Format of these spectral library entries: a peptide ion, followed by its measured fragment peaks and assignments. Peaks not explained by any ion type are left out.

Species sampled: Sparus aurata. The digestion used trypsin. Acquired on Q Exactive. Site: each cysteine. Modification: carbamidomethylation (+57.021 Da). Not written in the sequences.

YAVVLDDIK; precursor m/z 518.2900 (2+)
72.081 <0.82> = immonium V
84.081 <0.14> = immonium K-NH3
86.097 <0.81> = immonium L/I
88.039 <0.06> = immonium D
129.102 <0.21> = y1-H2O
130.086 <0.10> = y1-NH3
136.075 <1.00> = immonium Y
143.117 <0.05> = int. AV-CO
147.112 <0.23> = y1
171.112 <0.04> = int. AV
171.148 <0.12> = int. VV-CO
185.164 <0.05> = int. VL-CO
199.143 <0.08> = int. VV
207.112 <0.58> = a2
213.159 <0.05> = int. VL
235.106 <0.54> = b2
260.196 <0.19> = y2
334.174 <0.08> = b3
344.143 <0.12> = int. LDD
375.222 <0.07> = y3
443.211 <0.09> = int. VLDD
490.247 <0.06> = y4
603.332 <0.19> = y5
702.400 <0.18> = y6
801.467 <0.17> = y7
872.504 <0.07> = y8
Posterior probability: 0.99

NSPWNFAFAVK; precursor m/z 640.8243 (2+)
101.107 <0.09> = immonium K
120.080 <0.72> = immonium F
129.102 <1.00> = y1-H2O
130.086 <0.37> = y1-NH3
147.112 <0.59> = y1
159.091 <0.32> = immonium W
174.087 <0.46> = a2
202.081 <0.22> = b2
246.180 <0.19> = y2
317.217 <0.13> = y3
333.154 <0.12> = int. NFA
398.181 <0.16> = int. PWN
464.286 <0.11> = y4
535.321 <0.17> = y5
540.284 <0.47> = y9++
682.389 <0.24> = y6
796.431 <0.63> = y7
817.359 <0.10> = b7
982.508 <0.42> = y8
1079.561 <0.21> = y9
Posterior probability: 0.99

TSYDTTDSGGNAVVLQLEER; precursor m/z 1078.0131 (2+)
161.091 <0.11> = a2
171.075 <0.10> = b2-H2O
175.118 <0.39> = y1
189.085 <0.24> = b2
217.080 <0.15> = int. DT
259.091 <0.16> = int. EE
279.096 <0.15> = int. YD
304.160 <0.36> = y2
334.137 <0.11> = b3-H2O
366.128 <0.11> = int. SYD
380.143 <0.11> = int. YDT
433.201 <0.36> = y3
449.163 <0.09> = b4-H2O
467.176 <0.22> = b4
546.285 <0.60> = y4
550.211 <0.17> = b5-H2O
651.260 <0.09> = b6-H2O
674.343 <0.47> = y5
787.427 <0.99> = y6
886.494 <1.00> = y7
985.561 <0.52> = y8
1056.594 <0.36> = y9
1170.443 <0.15> = b12
1170.640 <0.18> = y10
1227.662 <0.28> = y11
1228.656 <0.29> = y11 M+1
1284.683 <0.71> = y12
1371.713 <0.74> = y13
1486.735 <0.61> = y14
1570.761 <0.09> = y15-NH3
1587.789 <0.43> = y15
1688.829 <0.18> = y16
1689.833 <0.21> = y16 M+1
1803.850 <0.18> = y17
Posterior probability: 0.99